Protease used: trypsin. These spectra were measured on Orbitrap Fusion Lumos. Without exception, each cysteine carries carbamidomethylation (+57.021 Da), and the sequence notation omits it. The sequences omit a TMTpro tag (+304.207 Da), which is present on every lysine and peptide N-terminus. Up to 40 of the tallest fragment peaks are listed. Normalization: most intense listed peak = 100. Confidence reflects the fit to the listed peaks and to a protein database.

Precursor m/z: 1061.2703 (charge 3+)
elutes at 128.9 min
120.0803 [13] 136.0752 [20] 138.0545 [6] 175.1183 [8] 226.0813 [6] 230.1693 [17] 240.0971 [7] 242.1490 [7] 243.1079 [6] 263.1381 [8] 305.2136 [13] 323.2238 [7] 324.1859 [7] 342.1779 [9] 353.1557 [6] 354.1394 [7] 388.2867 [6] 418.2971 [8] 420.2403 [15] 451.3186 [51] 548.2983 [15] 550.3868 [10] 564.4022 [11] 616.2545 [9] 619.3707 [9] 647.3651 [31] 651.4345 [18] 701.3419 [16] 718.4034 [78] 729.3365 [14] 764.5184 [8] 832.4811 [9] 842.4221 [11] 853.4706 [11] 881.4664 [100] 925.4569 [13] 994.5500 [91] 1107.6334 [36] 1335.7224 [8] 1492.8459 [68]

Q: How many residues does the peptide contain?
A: Residue count: 22.

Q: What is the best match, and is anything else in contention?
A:
* DQVAYLIQQNVIPPFCNLLTVK - 0.99

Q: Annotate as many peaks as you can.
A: 451.3186 (y1), 550.3868 (y2), 651.4345 (y3), 764.5184 (y4), 1492.8459 (y10), 420.2403 (b1), 548.2983 (b2), 647.3651 (b3), 718.4034 (b4), 881.4664 (b5), 994.5500 (b6), 1107.6334 (b7), 619.3707 (a3), 853.4706 (a5), 242.1490 (int(IQ)), 243.1079 (int(QN)), 342.1779 (int(QNV)), 616.2545 (int(PPFCN)), 729.3365 (int(PPFCNL)), 120.0803 (imm F), 136.0752 (imm Y), 305.2136 (intact tag)

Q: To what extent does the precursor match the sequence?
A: The theoretical value, m/z 1061.2695, yields a relative error of +0.8 ppm.

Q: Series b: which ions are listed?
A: b1, b2, b3, b4, b5, b6 and b7.

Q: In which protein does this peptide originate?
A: Importin subunit alpha-3 (Kpna4, O35343), residues 402 to 423.